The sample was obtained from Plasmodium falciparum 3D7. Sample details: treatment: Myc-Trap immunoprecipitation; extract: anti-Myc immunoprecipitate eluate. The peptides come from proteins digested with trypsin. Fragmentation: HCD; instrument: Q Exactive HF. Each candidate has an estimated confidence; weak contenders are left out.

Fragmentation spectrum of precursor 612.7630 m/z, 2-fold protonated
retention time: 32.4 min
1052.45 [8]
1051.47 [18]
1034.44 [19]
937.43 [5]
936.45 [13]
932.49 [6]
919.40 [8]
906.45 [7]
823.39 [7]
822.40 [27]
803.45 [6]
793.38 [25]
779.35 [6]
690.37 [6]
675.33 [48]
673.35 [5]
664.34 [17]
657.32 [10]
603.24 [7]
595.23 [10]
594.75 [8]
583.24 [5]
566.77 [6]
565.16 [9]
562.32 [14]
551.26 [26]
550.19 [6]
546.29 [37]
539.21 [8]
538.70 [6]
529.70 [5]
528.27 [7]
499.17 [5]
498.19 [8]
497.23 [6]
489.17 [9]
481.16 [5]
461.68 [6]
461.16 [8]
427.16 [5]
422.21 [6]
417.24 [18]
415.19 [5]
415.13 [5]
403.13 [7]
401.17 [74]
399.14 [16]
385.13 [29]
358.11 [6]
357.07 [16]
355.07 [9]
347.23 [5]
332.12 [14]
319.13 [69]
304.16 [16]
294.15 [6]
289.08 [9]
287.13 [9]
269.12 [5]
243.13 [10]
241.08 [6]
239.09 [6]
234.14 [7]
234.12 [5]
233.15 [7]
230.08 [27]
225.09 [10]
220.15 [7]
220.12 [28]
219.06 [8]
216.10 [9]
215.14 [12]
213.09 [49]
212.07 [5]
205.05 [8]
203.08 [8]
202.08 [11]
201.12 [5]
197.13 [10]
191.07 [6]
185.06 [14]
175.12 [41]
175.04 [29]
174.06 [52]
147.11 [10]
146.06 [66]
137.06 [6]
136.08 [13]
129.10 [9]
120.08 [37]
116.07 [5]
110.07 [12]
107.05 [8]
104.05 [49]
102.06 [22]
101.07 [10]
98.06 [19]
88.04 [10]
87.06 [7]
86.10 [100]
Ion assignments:
- imm. L/I, 86.10
- imm. N, 87.06
- imm. D, 88.04
- imm. E, 102.06
- imm. M, 104.05
- imm. F, 120.08
- a1, 146.06
- b1, 174.06
- y1, 175.12
- y2-NH3, 287.13
- b2, 289.08
- y2, 304.16
- b3, 403.13
- y3, 417.24
- y4-H2O, 528.27
- y4, 546.29
- y5-H2O, 657.32
- y5, 675.33
- y6, 822.40
- y7, 936.45
- y8-NH3, 1034.44
- y8, 1051.47
Best hit: [Acetyl]-MDNFEEIER [near certain]
Mods: acetylation on the N-terminus; Molecular formula: C51H77N13O20S; Precursor mass error: -1.1 ppm; Matched intensity: 41%; Backbone bonds with an ion: 8 of 8; Protein match: 26S proteasome regulatory subunit RPN6 (PF3D7_1402300, Q8IM66); Protein positions: 1-9; Species: Plasmodium falciparum; Residues the ladder does not order: none